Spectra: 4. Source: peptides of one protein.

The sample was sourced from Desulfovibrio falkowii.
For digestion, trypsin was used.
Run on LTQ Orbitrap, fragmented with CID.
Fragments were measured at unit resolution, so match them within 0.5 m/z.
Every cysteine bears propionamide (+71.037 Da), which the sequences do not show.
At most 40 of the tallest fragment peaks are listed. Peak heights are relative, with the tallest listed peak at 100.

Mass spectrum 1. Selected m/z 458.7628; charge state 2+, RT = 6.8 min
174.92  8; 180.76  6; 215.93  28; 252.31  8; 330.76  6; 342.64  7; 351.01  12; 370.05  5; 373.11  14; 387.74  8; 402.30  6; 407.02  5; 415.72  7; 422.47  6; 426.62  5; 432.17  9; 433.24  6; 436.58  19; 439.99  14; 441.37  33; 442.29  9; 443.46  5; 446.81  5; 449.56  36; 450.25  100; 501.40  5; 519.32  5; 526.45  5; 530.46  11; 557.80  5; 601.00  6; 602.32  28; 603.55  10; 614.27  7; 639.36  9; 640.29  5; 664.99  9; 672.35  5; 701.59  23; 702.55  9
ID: SQVTKTPR
Match confidence: 0.98
Matched peaks:
174.92  8 y1; 180.76  6 ?; 215.93  28 b2; 252.31  8 ?; 330.76  6 ?; 342.64  7 ?; 351.01  12 y6(2+); 370.05  5 ?; 373.11  14 y3; 387.74  8 ?; 402.30  6 ?; 407.02  5 ?; 415.72  7 ?; 422.47  6 ?; 426.62  5 ?; 432.17  9 ?; 433.24  6 ?; 436.58  19 ?; 439.99  14 ?; 441.37  33 ?; 442.29  9 ?; 443.46  5 ?; 446.81  5 ?; 449.56  36 parent-H2O(2+); 450.25  100 ?; 501.40  5 ?; 519.32  5 ?; 526.45  5 ?; 530.46  11 ?; 557.80  5 ?; 601.00  6 ?; 602.32  28 y5; 603.55  10 ?; 614.27  7 ?; 639.36  9 ?; 640.29  5 ?; 664.99  9 ?; 672.35  5 ?; 701.59  23 ?; 702.55  9 ?

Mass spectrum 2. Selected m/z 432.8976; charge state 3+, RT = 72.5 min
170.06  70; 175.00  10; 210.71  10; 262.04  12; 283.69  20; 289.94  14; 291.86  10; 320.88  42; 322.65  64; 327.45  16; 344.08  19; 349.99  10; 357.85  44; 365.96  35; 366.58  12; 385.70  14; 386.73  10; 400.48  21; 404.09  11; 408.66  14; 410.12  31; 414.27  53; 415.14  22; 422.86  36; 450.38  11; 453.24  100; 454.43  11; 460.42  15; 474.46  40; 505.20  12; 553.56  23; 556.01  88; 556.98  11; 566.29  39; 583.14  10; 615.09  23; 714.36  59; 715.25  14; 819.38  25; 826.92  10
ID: WYKPGVIYDR
Match confidence: 0.99
Matched peaks:
170.06  70 ?; 175.00  10 y1; 210.71  10 ?; 262.04  12 ?; 283.69  20 y4(2+); 289.94  14 y2; 291.86  10 ?; 320.88  42 ?; 322.65  64 ?; 327.45  16 ?; 344.08  19 ?; 349.99  10 b2; 357.85  44 ?; 365.96  35 b6(2+); 366.58  12 ?; 385.70  14 ?; 386.73  10 ?; 400.48  21 ?; 404.09  11 ?; 408.66  14 ?; 410.12  31 y7(2+); 414.27  53 ?; 415.14  22 ?; 422.86  36 b7(2+); 450.38  11 a3; 453.24  100 y3; 454.43  11 y3 M+1; 460.42  15 ?; 474.46  40 y8(2+); 505.20  12 ?; 553.56  23 ?; 556.01  88 y9(2+); 556.98  11 ?; 566.29  39 y4; 583.14  10 ?; 615.09  23 ?; 714.36  59 ?; 715.25  14 ?; 819.38  25 y7; 826.92  10 ?

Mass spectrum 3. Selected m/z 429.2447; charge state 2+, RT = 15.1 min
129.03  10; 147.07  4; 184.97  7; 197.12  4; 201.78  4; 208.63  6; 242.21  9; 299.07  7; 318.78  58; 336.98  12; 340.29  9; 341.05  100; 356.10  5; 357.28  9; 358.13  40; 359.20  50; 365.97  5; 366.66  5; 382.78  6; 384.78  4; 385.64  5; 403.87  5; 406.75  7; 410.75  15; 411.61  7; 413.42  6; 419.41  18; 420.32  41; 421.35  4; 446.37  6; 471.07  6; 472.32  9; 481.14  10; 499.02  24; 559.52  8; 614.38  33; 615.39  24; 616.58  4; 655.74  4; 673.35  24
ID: LANSISPR
Match confidence: 0.95
Matched peaks:
129.03  10 ?; 147.07  4 ?; 184.97  7 b2; 197.12  4 ?; 201.78  4 ?; 208.63  6 ?; 242.21  9 ?; 299.07  7 b3; 318.78  58 ?; 336.98  12 ?; 340.29  9 ?; 341.05  100 ?; 356.10  5 ?; 357.28  9 ?; 358.13  40 ?; 359.20  50 y3; 365.97  5 ?; 366.66  5 ?; 382.78  6 ?; 384.78  4 ?; 385.64  5 ?; 403.87  5 ?; 406.75  7 ?; 410.75  15 ?; 411.61  7 ?; 413.42  6 ?; 419.41  18 ?; 420.32  41 parent-H2O(2+); 421.35  4 ?; 446.37  6 ?; 471.07  6 ?; 472.32  9 y4; 481.14  10 b5-H2O; 499.02  24 b5; 559.52  8 ?; 614.38  33 ?; 615.39  24 ?; 616.58  4 ?; 655.74  4 ?; 673.35  24 y6

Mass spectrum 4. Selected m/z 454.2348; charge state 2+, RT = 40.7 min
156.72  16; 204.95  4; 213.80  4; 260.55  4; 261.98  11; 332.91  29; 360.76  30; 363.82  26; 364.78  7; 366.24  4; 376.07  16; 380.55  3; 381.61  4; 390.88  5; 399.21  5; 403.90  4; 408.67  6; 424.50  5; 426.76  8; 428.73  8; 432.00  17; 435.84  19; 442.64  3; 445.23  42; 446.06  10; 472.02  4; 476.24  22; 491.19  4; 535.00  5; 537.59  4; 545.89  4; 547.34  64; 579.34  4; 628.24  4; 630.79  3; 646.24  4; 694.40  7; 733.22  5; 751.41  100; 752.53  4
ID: GVGFADVSR
Match confidence: 0.99
Matched peaks:
156.72  16 ?; 204.95  4 ?; 213.80  4 ?; 260.55  4 ?; 261.98  11 y2; 332.91  29 ?; 360.76  30 ?; 363.82  26 ?; 364.78  7 ?; 366.24  4 ?; 376.07  16 y7(2+); 380.55  3 ?; 381.61  4 ?; 390.88  5 ?; 399.21  5 ?; 403.90  4 ?; 408.67  6 ?; 424.50  5 ?; 426.76  8 ?; 428.73  8 ?; 432.00  17 b5; 435.84  19 ?; 442.64  3 ?; 445.23  42 parent-H2O(2+); 446.06  10 ?; 472.02  4 ?; 476.24  22 y4; 491.19  4 ?; 535.00  5 ?; 537.59  4 ?; 545.89  4 ?; 547.34  64 y5; 579.34  4 ?; 628.24  4 b7-H2O; 630.79  3 ?; 646.24  4 b7; 694.40  7 ?; 733.22  5 ?; 751.41  100 y7; 752.53  4 y7 M+1

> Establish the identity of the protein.
Nickel-dependent hydrogenase large subunit (Defa_13760, A0ABQ0E852).

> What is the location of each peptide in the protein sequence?
SQVTKTPR (2-9), LANSISPR (144-151), WYKPGVIYDR (306-315), GVGFADVSR (462-470).

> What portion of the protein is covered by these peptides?
Residue count: 35 covered of 558 total (6%).